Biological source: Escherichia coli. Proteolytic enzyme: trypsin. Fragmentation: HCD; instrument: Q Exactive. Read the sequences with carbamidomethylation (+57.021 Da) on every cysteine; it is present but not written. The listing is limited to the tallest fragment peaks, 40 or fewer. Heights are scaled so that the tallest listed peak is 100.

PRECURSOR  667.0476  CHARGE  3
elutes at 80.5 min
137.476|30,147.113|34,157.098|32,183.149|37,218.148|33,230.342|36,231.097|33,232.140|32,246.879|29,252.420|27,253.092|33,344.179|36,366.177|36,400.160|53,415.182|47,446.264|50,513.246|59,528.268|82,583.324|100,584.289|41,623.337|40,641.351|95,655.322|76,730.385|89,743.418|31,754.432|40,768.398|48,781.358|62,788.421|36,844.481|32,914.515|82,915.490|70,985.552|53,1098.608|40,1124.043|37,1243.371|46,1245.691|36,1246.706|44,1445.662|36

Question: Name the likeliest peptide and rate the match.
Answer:
1. LPSTELIFIAALFHDIAK (confidence 0.98)

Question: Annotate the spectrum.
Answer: 147.113 = y1, 183.149 = a2, 218.148 = y2, 231.097 = internal-TE, 253.092 = internal-HD, 344.179 = internal-TEL, 366.177 = internal-HDI, 400.160 = internal-FHD, 415.182 = internal-PSTE, 446.264 = y4, 513.246 = internal-LFHD, 528.268 = b5, 583.324 = y5, 623.337 = b6-H2O, 641.351 = b6, 730.385 = y6, 754.432 = b7, 914.515 = y8, 985.552 = y9, 1245.691 = y11, 1246.706 = y11 M+1

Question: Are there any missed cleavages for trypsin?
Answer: No missed cleavages.

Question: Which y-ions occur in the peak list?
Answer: y1, y2, y4, y5, y6, y8, y9 and y11.

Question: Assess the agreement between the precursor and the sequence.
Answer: With a calculated m/z of 667.0469, the error comes to +1.0 ppm.